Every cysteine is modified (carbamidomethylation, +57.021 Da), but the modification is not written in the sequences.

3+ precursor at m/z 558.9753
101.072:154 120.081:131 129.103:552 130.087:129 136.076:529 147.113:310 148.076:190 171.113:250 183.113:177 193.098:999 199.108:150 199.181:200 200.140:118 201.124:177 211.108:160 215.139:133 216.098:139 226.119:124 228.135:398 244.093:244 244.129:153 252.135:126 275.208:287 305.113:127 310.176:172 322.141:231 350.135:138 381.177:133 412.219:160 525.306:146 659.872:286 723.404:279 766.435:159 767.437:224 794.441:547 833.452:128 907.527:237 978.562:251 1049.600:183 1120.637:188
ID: INEPTAAAIAYGLDKK (prob. 99%)
Modified residues: none
Cleavages seen: 10 of 15
Ion assignments:
* 129.10 = y(1)-18
* 130.09 = y(1)-17
* 136.08 = imm. Y
* 147.11 = y(1)
* 171.11 = internal GL
* 199.11 = internal PT
* 200.14 = a(2)
* 211.11 = b(2)-17
* 216.10 = internal NE-28
* 228.14 = b(2)
* 244.09 = internal NE
* 244.13 = internal DK
* 275.21 = y(2)
* 412.22 = internal PTAAA
* 525.31 = y(10)^2
* 659.87 = y(13)^2
* 723.40 = y(6)
* 794.44 = y(7)
* 907.53 = y(8)
* 978.56 = y(9)
* 1049.60 = y(10)
* 1120.64 = y(11)

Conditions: The specimen is from Actinia fragacea. The sample: extract: SDT buffer protein extract, trypsin digest. The protein sample was treated with trypsin for digestion. Instrument and fragmentation method: Q Exactive HF, HCD.